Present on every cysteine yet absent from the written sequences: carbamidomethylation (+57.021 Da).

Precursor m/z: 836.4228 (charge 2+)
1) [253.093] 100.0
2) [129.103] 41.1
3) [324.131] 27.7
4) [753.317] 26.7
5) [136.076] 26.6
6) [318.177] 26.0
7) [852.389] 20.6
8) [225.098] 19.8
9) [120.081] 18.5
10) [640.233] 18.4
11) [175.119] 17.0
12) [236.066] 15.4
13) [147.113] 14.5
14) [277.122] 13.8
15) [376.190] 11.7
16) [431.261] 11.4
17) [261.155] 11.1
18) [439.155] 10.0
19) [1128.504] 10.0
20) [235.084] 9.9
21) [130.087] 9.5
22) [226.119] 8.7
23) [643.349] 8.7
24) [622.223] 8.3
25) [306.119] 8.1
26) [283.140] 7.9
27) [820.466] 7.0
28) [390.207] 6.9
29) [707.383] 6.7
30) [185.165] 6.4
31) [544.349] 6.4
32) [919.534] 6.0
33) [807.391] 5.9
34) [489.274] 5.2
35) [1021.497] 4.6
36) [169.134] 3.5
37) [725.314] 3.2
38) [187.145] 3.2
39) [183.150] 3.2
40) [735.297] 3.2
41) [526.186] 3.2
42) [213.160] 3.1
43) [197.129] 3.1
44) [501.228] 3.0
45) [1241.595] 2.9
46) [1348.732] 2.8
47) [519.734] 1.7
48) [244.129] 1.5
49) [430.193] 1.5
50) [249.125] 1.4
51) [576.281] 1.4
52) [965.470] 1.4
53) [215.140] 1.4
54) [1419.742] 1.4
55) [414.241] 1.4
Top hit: DHADSNIVIM[+31.9898]LIGNK (very likely)
Modified residues: dioxidation on M10; Molecular formula: C70H118N20O25S; Calculated mass: 1670.8298 Da; Precursor error: +0.8 ppm; Intensity explained: 77%; Precursor neutral mass: 1670.831 Da; Residues whose order the peaks leave open: D1-H2
Identified fragments:
129.10  y1-H2O
130.09  y1-NH3
147.11  y1
185.17  int(IV-CO)
213.16  int(IV)
225.10  a2
235.08  b2-H2O
244.13  y2-NH3
249.13  int(IM[+31.9898]-CO)
253.09  b2
261.16  y2
277.12  int(IM[+31.9898])
306.12  b3-H2O
318.18  y3
324.13  b3
376.19  int(VIM[+31.9898])
390.21  int(IM[+31.9898]L)
414.24  y4-NH3
430.19  int(DSNI)
431.26  y4
439.16  b4
489.27  int(IVIM[+31.9898])
526.19  b5
544.35  y5
622.22  b6-H2O
640.23  b6
707.38  y6
735.30  b7-H2O
753.32  b7
820.47  y7
852.39  b8
919.53  y8
965.47  b9
1128.50  b10
1241.60  b11
1348.73  y12
1419.74  y13

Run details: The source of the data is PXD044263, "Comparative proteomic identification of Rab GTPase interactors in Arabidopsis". Sample organism: Arabidopsis thaliana. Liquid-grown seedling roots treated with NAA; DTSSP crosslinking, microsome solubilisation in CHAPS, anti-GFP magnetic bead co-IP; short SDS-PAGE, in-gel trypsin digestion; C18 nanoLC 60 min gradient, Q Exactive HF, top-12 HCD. Experimental condition: strain: Col-0; material: roots; treatment: naphthyl acetic acid; dose: 5 µM; time: 3 days after treatment (17 days growth); medium: 0.3x Murashige and Skoog, 1% sucrose, liquid; extract: anti-GFP co-immunoprecipitation of crosslinked microsomes. The protease here was trypsin.